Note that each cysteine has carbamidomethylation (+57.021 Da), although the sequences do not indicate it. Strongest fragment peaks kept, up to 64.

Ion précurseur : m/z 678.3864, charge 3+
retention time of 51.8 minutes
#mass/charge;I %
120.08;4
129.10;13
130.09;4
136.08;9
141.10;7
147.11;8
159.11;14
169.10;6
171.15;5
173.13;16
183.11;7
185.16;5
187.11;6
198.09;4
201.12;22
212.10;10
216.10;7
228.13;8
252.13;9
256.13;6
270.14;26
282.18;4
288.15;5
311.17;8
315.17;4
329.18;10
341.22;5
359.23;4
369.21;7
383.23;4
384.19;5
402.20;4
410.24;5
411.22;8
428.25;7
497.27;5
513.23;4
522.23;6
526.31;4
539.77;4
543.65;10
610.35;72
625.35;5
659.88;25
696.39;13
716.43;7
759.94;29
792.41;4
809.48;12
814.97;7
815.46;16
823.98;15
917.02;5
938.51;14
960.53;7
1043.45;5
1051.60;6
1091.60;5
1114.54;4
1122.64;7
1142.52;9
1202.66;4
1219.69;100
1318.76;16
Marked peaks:
mz,ion
129.10,y1-H2O
130.09,y1-NH3
141.10,PA-CO internal
147.11,y1
159.11,SV-CO internal
169.10,PA internal
173.13,a2
183.11,b2-H2O
187.11,SV internal
198.09,QS-H2O internal
201.12,b2
216.10,QS internal
228.13,VQ internal
270.14,b3-H2O
282.18,PAL internal
288.15,b3
311.17,QSI-H2O internal
315.17,SVQ internal
329.18,QSI internal
369.21,b4-H2O
402.20,SSVQ internal
411.22,PALE internal
428.25,VQSI internal
497.27,b5-H2O
526.31,y9++
610.35,y11++
625.35,y5
659.88,y12++
696.39,y6
716.43,y13++
759.94,y14++
809.48,y7
814.97,y15-H2O++
815.46,y15-NH3++
917.02,y17++
938.51,y8
960.53,y18++
1051.60,y9
1122.64,y10
1202.66,y11-NH3
1219.69,y11
1318.76,y12
Proposed peptide: ISSVQSIVPALEIANAHRK (prob. 99%)
Mods: none
Molecular formula: C89H153N27O27
Calculated monoisotopic mass: 2032.1429 Da
Share of listed intensity explained: 80%
Species: Mus musculus
Precursor neutral mass: 2032.137 Da

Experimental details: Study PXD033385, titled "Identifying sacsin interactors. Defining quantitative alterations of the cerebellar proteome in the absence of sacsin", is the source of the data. Species in the dataset: Homo sapiens and Mus musculus. Peptides were generated by digestion with trypsin. Acquired with HCD fragmentation.